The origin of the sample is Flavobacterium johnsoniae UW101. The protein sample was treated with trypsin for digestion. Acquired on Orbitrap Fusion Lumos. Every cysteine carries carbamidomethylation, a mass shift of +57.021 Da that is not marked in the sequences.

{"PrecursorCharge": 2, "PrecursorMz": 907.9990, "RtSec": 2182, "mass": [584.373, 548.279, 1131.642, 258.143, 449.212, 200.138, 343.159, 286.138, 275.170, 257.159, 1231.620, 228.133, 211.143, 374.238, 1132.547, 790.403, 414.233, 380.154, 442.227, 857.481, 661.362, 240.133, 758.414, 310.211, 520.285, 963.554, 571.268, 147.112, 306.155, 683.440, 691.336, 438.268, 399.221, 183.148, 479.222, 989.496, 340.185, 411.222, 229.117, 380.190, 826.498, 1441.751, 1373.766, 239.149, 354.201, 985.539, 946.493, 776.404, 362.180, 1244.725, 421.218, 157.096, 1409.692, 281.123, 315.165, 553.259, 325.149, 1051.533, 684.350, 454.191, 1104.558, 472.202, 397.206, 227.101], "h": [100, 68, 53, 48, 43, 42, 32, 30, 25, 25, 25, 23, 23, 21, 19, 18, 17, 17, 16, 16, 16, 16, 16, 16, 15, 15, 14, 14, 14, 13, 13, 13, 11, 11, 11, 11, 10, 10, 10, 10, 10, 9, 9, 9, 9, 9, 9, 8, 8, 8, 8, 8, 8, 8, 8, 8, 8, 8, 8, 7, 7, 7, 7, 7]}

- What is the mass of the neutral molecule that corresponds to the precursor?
  In daltons, 1813.983, from (m/z − 1.00728) × 2.

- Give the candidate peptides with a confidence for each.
  GDLGVELPAHE[+14.0157]VPLVQK
Match probability: 0.90

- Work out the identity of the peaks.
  [(147.11, "y1"), (275.17, "y2"), (374.24, "y3"), (584.37, "y5"), (683.44, "y6"), (826.50, "y7"), (963.55, "y8"), (1131.64, "y10"), (1244.73, "y11"), (1373.77, "y12"), (286.14, "b3"), (343.16, "b4"), (442.23, "b5"), (571.27, "b6"), (684.35, "b7"), (989.50, "b10"), (1132.55, "b11"), (1231.62, "b12"), (1441.75, "b14"), (257.16, "y2-H2O"), (325.15, "b4-H2O"), (553.26, "b6-H2O"), (258.14, "a3"), (315.17, "a4"), (414.23, "a5"), (1104.56, "a11"), (157.10, "int(GV)"), (183.15, "int(LP-CO)"), (200.14, "int(VQ-CO)"), (211.14, "int(LP)"), (228.13, "int(VQ)"), (229.12, "int(DL)"), (281.12, "int(HE[+14.0157])"), (306.16, "int(PAH)"), (310.21, "int(VPL)"), (340.19, "int(ELP)"), (362.18, "int(HE[+14.0157]V-H2O)"), (380.19, "int(HE[+14.0157]V)"), (399.22, "int(LGVE)"), (411.22, "int(ELPA)"), (438.27, "int(PLVQ)"), (449.21, "int(PAHE[+14.0157])"), (548.28, "int(PAHE[+14.0157]V)")]